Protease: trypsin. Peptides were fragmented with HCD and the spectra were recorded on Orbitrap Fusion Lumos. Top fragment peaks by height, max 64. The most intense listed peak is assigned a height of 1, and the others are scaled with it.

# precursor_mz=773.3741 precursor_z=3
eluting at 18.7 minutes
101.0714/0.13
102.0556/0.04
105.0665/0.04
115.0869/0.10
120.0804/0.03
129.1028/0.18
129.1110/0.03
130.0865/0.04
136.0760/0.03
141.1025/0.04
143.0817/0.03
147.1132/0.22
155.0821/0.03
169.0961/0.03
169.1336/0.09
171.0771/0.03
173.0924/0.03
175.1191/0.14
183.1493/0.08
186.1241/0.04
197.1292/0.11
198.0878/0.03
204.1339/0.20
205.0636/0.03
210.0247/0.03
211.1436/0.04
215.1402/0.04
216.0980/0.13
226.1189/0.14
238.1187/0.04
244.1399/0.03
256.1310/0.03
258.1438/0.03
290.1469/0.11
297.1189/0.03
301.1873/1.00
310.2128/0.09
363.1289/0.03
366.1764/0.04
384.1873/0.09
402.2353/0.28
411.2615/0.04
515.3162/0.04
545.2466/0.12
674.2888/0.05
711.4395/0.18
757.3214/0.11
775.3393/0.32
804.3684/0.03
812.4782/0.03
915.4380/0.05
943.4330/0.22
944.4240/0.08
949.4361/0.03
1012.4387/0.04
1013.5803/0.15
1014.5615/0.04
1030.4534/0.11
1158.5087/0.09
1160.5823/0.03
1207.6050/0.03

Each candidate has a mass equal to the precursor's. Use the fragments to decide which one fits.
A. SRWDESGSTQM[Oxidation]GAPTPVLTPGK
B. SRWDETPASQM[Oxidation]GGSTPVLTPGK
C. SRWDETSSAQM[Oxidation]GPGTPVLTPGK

Best fit: B

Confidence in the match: 99%
Matched peaks: 101.07 immonium Q | 102.06 immonium E | 129.10 y(1)-H2O+ | 130.09 y(1)-NH3+ | 141.10 PA-CO internal | 147.11 y(1)+ | 155.08 PG internal | 169.10 PA internal | 169.13 PV-CO internal | 186.12 y(2)-H2O+ | 197.13 PV internal | 198.09 SQ-H2O internal | 204.13 y(2)+ | 205.06 M[Oxidation]G internal | 215.14 LT internal | 216.10 SQ internal | 238.12 PAS-H2O internal | 244.14 b(2)+ | 256.13 PAS internal | 301.19 y(3)+ | 310.21 PVL internal | 384.19 PASQ internal | 402.24 y(4)+ | 411.26 TPVL internal | 515.32 y(5)+ | 545.25 b(4)+ | 674.29 b(5)+ | 711.44 y(7)+ | 757.32 b(6)-H2O+ | 775.34 b(6)+ | 812.48 y(8)+ | 943.43 b(8)+ | 1012.44 b(9)-H2O+ | 1013.58 y(11)+ | 1030.45 b(9)+ | 1158.51 b(10)+ | 1160.58 y(12)+